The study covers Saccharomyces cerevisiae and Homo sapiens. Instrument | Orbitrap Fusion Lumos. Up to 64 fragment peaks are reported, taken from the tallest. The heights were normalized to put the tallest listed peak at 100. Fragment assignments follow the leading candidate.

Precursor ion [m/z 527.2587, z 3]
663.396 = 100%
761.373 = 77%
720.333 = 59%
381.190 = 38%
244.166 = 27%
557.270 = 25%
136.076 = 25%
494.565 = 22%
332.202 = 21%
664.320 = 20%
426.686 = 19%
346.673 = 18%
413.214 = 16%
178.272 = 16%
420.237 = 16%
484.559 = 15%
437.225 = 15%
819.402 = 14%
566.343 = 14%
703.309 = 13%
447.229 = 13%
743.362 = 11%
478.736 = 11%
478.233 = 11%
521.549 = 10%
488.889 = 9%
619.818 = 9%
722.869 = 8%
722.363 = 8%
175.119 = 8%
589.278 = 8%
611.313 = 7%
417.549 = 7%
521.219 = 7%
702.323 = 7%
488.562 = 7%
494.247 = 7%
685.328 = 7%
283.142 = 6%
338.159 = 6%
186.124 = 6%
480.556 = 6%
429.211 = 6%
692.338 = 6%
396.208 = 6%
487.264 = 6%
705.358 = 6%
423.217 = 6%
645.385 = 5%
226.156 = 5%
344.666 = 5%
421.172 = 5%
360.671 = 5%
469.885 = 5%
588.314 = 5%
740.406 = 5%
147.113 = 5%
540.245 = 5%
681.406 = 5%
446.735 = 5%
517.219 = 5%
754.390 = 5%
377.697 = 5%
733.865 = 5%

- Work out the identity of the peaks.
  147.11 = y_1 +K, 244.17 = y_2 +P, 664.32 = y_5 +PRS(ph), 761.37 = y_6 +P, 381.19 = y_6 2+, 429.21 = b_4, 557.27 = b_5 +Q, 720.33 = b_6 +Y, 360.67 = b_6 2+, 819.40 = b_7 +V, 226.16 = y_2-H2O, 566.34 = y_5-H3PO4, 663.40 = y_6-H3PO4, 743.36 = y_6-H2O, 332.20 = y_6-H3PO4 2+, 283.14 = b_3-NH3, 540.25 = b_5-NH3, 702.32 = b_6-H2O, 703.31 = b_6-NH3, 619.82 = b_11-H3PO4 2+, 692.34 = a_6, 186.12 = internal GK, 421.17 = internal EQY, 136.08 = Imm-Y

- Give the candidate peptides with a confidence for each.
  NGKEQYVPPRS(ph)PK
Certainty: almost certain

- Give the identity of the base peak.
  The annotation at m/z 663.396 is y_6-H3PO4, which stands for the last 6 residues (PPRSPK), charge 1+ after loss of phosphoric acid.

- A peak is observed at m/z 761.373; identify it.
  m/z 761.373 represents y_6, namely the last 6 residues (PPRSPK), charge 1+.

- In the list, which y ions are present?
  y1, y2, y5 and y6.